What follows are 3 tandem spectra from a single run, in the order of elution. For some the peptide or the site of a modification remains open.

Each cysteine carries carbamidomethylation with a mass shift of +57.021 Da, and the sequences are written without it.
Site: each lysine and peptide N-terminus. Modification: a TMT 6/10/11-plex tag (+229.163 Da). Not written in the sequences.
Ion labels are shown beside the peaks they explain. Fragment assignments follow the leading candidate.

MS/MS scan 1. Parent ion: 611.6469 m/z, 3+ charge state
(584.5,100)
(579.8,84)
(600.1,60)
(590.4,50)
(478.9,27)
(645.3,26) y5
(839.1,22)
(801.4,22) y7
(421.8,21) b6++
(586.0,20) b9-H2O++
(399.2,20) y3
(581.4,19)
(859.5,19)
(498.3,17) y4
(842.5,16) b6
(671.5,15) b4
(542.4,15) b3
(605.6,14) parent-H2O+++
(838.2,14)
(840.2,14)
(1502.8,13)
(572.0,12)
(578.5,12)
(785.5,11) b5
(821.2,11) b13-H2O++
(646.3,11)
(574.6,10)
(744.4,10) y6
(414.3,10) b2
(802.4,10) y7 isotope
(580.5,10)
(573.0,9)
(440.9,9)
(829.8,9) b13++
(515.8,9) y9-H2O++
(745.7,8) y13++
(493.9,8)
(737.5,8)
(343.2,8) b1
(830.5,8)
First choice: LAQENGW(kyn)GVM(ox)VSHR (high)
Calculated mass: 1831.9202 Da
Bond coverage: 12 of 13

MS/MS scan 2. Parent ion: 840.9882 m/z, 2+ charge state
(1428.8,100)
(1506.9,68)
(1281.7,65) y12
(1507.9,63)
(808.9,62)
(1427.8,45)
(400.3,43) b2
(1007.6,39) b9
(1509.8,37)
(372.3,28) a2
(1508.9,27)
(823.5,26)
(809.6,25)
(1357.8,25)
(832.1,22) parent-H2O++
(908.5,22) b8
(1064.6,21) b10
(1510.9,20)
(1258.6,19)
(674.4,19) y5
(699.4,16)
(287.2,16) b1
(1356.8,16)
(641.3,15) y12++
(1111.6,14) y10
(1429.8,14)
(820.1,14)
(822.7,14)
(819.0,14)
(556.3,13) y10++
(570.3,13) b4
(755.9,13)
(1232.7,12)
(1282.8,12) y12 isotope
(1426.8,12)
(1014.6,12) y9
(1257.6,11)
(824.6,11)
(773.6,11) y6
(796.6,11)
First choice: GLP(ox)GPP(ox)GAVGP(ox)AGK (moderate)

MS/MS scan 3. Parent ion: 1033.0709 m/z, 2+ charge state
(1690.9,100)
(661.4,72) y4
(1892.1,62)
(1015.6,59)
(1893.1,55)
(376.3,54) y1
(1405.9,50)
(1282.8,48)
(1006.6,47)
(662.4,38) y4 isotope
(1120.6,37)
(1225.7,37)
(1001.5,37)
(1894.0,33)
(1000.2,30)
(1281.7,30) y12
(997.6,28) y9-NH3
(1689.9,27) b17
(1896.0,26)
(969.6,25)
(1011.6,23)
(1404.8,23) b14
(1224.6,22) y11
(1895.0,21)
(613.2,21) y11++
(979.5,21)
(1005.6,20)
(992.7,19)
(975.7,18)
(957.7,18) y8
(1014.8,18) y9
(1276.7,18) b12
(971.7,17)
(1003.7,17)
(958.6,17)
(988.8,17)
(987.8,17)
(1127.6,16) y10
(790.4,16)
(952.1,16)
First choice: GLTGP(ox)IGPP(ox)GPAGAP(ox)GDK (very low)

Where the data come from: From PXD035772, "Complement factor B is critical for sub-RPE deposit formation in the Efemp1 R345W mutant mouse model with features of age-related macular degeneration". The biological source of the sample is Mus musculus. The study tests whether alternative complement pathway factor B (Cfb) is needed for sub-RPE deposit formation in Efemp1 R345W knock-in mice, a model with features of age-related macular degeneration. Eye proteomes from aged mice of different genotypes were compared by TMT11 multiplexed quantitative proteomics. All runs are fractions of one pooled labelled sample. The digest was prepared with trypsin. The instrument was Orbitrap Fusion Lumos, and the fragmentation method was CID. Fragment tolerance: 0.5 m/z.